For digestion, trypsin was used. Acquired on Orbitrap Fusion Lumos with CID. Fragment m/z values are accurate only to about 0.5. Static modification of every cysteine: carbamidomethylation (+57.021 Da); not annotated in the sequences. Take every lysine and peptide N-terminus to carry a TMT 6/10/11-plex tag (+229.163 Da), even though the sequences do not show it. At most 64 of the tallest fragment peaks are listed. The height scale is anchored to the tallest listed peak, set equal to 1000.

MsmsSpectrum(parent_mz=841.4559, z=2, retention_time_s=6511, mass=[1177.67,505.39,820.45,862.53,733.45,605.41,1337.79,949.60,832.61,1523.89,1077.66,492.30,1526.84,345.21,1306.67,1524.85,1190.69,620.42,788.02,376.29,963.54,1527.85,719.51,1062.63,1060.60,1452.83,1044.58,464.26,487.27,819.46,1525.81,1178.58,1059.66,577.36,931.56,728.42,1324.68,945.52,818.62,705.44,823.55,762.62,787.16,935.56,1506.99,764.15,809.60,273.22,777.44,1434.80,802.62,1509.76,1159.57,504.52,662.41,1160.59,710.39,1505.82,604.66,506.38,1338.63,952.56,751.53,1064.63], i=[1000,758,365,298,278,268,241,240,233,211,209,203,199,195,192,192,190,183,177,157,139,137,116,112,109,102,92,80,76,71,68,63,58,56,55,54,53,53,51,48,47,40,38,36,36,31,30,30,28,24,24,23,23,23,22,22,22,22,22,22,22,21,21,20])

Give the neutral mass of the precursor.
1680.897 Da, i.e. (m/z − 1.00728) × 2.

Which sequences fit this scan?
1) DFLQETVDEK (very high, 99%)

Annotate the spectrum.
ion	m/z
b(1)	345.21
y(1)	376.29
a(2)	464.26
y(2)-H2O	487.27
b(2)	492.30
y(2)	505.39
y(2) isotope	506.38
a(3)	577.36
b(3)	605.41
y(3)	620.42
a(4)	705.44
y(4)	719.51
b(4)	733.45
y(5)-H2O	802.62
y(5)	820.45
parent-H2O(2+)	832.61
b(5)	862.53
y(6)-H2O	931.56
a(6)	935.56
b(6)-H2O	945.52
y(6)	949.60
b(6)	963.54
b(7)-H2O	1044.58
y(7)-H2O	1059.66
y(7)-NH3	1060.60
b(7)	1062.63
y(7)	1077.66
b(8)-H2O	1159.57
b(8)	1177.67
b(8) isotope	1178.58
y(8)	1190.69
b(9)	1306.67
y(9)	1337.79
y(9) isotope	1338.63

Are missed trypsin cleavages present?
No site was missed.

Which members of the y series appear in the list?
y1, y2, y3, y4, y5, y6, y7, y8 and y9.

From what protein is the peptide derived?
Centrosomal protein of 135 kDa (CEP135, Q66GS9), residues 737 to 746.